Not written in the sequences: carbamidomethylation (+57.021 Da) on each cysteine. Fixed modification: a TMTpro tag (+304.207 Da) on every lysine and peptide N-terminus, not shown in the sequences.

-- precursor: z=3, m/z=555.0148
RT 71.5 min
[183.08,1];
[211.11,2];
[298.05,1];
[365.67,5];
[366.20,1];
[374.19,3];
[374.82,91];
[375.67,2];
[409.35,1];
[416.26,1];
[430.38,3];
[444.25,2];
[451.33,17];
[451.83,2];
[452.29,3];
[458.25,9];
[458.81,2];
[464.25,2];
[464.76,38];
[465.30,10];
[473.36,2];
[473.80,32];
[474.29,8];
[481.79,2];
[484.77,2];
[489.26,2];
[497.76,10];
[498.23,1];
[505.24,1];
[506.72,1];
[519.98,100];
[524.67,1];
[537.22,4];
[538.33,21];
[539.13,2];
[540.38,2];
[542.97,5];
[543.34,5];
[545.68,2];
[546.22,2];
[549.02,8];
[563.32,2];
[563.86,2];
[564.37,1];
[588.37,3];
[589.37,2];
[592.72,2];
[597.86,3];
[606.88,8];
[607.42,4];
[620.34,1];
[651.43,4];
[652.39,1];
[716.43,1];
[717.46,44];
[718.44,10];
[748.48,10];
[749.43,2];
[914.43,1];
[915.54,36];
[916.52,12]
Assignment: IAVEPTPLSK
Match probability: 99%
PTMs: only the fixed ones | Intensity explained: 65% | Protein match: Large ribosomal subunit protein uL23 (rplW, A0A291QEF4) | Location: 33-42 | Protein's organism: Streptomyces formicae | Precursor neutral mass: 1662.023 Da | Order not fixed by the main ion series: I1-V3, P5-T6
Peak identities:
374.82  y(4)^2
717.46  b(4)
464.76  y(6)-18^2
915.54  b(6)
473.80  y(6)^2
538.33  y(2)
451.33  y(1)
916.52  b(6) isotope
718.44  b(4) isotope
497.76  b(7)-18^2
748.48  y(4)
458.25  b(6)^2
549.02  precursor-18^3
606.88  b(9)^2
651.43  y(3)
588.37  b(3)
597.86  b(9)-18^2
563.32  b(8)^2
749.43  y(4) isotope
652.39  y(3) isotope

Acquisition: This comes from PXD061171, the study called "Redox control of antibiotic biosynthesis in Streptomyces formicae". Sample from Streptomyces formicae. Sample details: material: whole-cell biomass; medium: SFM agar; time: 5 days growth. Enzyme used for proteolysis: trypsin. Fragmentation by CID; spectra measured on Orbitrap Eclipse. Fragment m/z values are accurate only to about 0.5.